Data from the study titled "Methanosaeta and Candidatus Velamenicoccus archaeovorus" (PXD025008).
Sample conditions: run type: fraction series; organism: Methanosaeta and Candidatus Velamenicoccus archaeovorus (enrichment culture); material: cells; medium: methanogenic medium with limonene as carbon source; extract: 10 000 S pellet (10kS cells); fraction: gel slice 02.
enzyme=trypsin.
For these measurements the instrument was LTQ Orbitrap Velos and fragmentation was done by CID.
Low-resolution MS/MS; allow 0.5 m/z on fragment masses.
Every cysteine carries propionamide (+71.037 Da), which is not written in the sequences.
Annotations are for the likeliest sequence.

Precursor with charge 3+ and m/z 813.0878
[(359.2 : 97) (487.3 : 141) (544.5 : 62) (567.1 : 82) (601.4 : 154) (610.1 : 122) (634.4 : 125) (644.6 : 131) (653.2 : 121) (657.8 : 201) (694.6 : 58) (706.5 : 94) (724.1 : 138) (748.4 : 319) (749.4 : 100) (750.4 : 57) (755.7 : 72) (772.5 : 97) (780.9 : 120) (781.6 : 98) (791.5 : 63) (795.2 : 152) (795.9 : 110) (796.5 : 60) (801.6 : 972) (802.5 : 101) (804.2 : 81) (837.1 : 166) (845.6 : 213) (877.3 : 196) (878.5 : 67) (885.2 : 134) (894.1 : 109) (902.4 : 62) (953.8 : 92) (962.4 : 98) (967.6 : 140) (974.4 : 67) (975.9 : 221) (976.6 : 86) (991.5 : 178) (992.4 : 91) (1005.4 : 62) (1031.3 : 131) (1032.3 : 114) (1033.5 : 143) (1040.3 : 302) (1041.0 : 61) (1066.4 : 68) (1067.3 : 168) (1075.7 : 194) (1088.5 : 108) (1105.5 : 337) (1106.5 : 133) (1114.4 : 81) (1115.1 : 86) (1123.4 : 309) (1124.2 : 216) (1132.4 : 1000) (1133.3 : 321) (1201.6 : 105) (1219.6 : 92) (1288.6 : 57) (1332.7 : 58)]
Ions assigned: 359.2: y3, 487.3: y4, 567.1: b11²⁺, 601.4: b12-H2O²⁺, 634.4: y5, 653.2: y11²⁺, 657.8: b13-H2O²⁺, 724.1: b14²⁺, 748.4: y6 or b7, 755.7: y20³⁺, 780.9: b15²⁺, 845.6: y15²⁺ or b16²⁺, 877.3: y7, 878.5: y7 iso1, 902.4: b17²⁺, 962.4: y17²⁺ or b9, 974.4: y8-NH3, 975.9: b18²⁺, 991.5: y8, 992.4: y8 iso1, 1005.4: a10, 1033.5: b10, 1040.3: b19²⁺, 1066.4: b20-H2O²⁺, 1075.7: b20²⁺, 1088.5: y9-NH3, 1105.5: y9, 1106.5: y9 iso1, 1132.4: b21²⁺, 1201.6: y10-NH3 or b12-H2O, 1219.6: b12, 1288.6: y11-NH3, 1332.7: b13
Possible peptides:
* ATIEVHPDVAVSLNNENFQALR	99%
Theoretical neutral mass: 2436.2397 Da; Precursor error: +0.8 ppm; Backbone bonds with an ion: 12 of 21; Observed mass: 2436.242 Da; Residues whose order the peaks leave open: A1-T2, I3-A10, E16-N17